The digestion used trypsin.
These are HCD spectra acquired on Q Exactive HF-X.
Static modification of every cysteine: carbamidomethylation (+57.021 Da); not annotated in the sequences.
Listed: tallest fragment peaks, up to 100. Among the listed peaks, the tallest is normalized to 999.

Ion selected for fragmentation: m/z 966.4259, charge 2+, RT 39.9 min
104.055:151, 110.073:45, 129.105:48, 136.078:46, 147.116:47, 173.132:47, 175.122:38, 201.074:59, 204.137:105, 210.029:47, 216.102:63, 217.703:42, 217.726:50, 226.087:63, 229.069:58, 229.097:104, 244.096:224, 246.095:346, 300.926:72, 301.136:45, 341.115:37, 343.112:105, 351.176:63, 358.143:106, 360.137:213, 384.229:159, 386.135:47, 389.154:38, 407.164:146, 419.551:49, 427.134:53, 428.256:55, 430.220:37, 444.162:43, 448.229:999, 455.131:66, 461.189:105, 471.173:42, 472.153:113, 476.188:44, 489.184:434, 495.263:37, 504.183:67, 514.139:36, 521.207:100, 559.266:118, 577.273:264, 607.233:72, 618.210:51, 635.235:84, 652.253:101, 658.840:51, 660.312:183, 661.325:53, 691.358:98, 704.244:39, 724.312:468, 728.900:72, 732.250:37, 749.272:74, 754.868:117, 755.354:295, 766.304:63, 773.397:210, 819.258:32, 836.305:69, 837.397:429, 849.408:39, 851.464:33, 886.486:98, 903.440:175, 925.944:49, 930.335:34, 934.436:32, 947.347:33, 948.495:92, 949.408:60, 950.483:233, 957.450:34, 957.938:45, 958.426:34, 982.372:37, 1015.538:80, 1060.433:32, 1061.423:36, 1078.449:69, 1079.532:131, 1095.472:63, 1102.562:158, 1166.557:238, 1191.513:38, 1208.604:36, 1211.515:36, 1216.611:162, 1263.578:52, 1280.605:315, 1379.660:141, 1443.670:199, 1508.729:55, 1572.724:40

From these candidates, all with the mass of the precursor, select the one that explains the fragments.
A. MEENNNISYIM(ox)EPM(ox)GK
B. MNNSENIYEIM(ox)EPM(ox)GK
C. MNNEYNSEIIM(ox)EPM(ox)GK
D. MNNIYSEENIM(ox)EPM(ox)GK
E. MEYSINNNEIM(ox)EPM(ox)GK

C: MNNEYNSEIIM(ox)EPM(ox)GK. Matches (b and y ions) = 9 for A, 8 for B, 15 for C, 8 for D and 6 for E.

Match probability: 0.99
Ions assigned: {"y1+ +K": 147.116, "y2+ +G": 204.137, "y3+ +M(ox)": 351.176, "y4+ +P": 448.229, "y5+ +E": 577.273, "y6+ +M(ox)": 724.312, "y7+ +I": 837.397, "y8+ +I": 950.483, "y9+ +E": 1079.532, "y10+ +S": 1166.557, "y11+ +N": 1280.605, "y12+ +Y": 1443.670, "y13+ +E": 1572.724, "b2+ +MN": 246.095, "b3+ +N": 360.137, "b4+ +E": 489.184, "b5+ +Y": 652.253, "b8+ +NSE": 982.372, "y1-H2O+": 129.105, "y4-CH4SO+": 384.229, "y4-H2O+": 430.220, "y5-H2O+": 559.266, "y6-CH4SO+": 660.312, "y7-CH4SO+": 773.397, "y8-CH4SO+": 886.486, "y10-CH4SO+": 1102.562, "y11-CH4SO+": 1216.611, "y11-NH3+": 1263.578, "b2-NH3+": 229.069, "b3-NH3+": 343.112, "b4-H2O+": 471.173, "b4-NH3+": 472.153, "b6-NH3+": 749.272, "b7-NH3+": 836.305, "b10-NH3+": 1191.513, "a4+": 461.189, "int NE-CO": 216.102, "int NE-H2O": 226.087, "int NN": 229.097, "int NE": 244.096, "int NNE": 358.143, "int NEY-H2O": 389.154, "int NEY": 407.164, "int NNEY": 521.207, "imm(M)": 104.055, "imm(Y)": 136.078}